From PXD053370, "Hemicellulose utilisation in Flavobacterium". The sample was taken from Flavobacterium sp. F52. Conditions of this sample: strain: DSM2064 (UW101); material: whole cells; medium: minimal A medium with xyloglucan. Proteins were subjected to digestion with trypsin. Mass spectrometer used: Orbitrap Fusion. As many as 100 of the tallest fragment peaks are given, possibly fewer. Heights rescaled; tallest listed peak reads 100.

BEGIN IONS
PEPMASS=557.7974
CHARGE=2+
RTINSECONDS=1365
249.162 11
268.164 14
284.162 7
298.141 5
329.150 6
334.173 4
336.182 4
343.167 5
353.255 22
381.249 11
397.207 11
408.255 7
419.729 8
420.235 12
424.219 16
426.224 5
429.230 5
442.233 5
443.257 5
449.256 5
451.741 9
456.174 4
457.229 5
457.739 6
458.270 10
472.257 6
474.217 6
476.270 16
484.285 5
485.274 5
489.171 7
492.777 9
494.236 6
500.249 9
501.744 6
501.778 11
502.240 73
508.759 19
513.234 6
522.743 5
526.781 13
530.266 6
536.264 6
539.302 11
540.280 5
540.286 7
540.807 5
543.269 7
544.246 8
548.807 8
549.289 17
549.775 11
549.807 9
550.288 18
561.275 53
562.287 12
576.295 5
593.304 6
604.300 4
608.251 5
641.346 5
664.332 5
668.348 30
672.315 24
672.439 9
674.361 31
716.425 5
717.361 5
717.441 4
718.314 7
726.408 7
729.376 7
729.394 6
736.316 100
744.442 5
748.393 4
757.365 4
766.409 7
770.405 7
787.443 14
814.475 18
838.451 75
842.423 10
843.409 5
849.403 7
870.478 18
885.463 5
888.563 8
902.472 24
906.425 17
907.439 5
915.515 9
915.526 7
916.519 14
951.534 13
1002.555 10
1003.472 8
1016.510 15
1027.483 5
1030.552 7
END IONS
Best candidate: YLGLENHIR
Match probability: 90%
Mods: none
Molecular formula: C50H79N15O14
Calculated mass: 1113.5931 Da
Error: -11.5 ppm
Matched intensity: 16%
Bonds covered: 5 of 8
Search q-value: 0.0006
Order not shown by the fragments: N6-R9
Explained peaks: 539.30 [y4] | 668.35 [y5] | 838.45 [y7] | 419.73 [y7 2+] | 951.53 [y8] | 476.27 [y8 2+] | 334.17 [b3] | 576.30 [b5] | 249.16 [a2] | 549.29 [precursor-NH3 2+]
Probable co-eluting peptide: LPGIPM[Oxidation]DETK [z=2] - 268.16 [b3] | 381.25 [b4] | 736.32 [y6] | 849.40 [y7] | 906.43 [y8] | 1003.47 [y9]